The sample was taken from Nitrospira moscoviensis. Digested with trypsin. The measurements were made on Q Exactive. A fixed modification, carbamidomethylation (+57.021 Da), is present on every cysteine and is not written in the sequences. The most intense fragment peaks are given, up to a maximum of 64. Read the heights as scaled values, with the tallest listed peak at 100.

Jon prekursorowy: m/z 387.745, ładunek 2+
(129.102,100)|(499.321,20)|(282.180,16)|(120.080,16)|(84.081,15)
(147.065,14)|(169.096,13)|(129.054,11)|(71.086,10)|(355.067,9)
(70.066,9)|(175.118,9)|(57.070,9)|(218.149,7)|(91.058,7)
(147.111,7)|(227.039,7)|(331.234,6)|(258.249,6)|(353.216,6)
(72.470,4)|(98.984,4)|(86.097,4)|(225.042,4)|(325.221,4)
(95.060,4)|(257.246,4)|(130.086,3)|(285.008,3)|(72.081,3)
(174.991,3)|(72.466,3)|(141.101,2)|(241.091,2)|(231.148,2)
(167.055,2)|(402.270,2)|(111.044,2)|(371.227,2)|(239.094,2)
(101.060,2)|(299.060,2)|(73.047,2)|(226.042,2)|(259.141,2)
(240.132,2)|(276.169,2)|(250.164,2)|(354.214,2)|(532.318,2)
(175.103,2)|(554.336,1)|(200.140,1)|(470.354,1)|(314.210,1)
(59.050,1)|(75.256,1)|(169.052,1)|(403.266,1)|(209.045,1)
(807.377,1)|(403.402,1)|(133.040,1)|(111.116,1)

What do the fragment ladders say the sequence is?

The precursor ion at m/z 387.745 carries charge 2+, so its neutral mass is 773.475 Da.

The y ions, taken from the C-terminus, build up from water plus a proton (19.018):
y1 147.111: +128.093 = K
y2 218.149: +71.038 = A
y3 331.234: +113.085 = L/I
y4 402.270: +71.036 = A
y5 499.321: +97.051 = P
From the final y ion to the whole peptide (MH+): 275.16 = possibly F + K

Reading, N- to C-terminus: [275.16 Da]PALAK (unresolved stretches are given as masses). Mass does not tell L from I, so L stands for either.

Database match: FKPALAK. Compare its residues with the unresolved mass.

275.16: FK, 275.163 by calculation
Calculated mass 773.480 Da; observed 773.475 Da.

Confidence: 99%
Identified fragments: 147.111 -> y1, 218.149 -> y2, 331.234 -> y3, 402.270 -> y4, 499.321 -> y5, 250.164 -> y5 2+, 314.210 -> y6 2+, 276.169 -> b2, 129.102 -> y1-H2O, 130.086 -> y1-NH3, 200.140 -> y2-H2O, 259.141 -> b2-NH3, 282.180 -> internal PAL, 353.216 -> internal PALA, 70.066 -> Imm-P, 84.081 -> Imm-K-NH3, 86.097 -> Imm-L/I, 120.080 -> Imm-F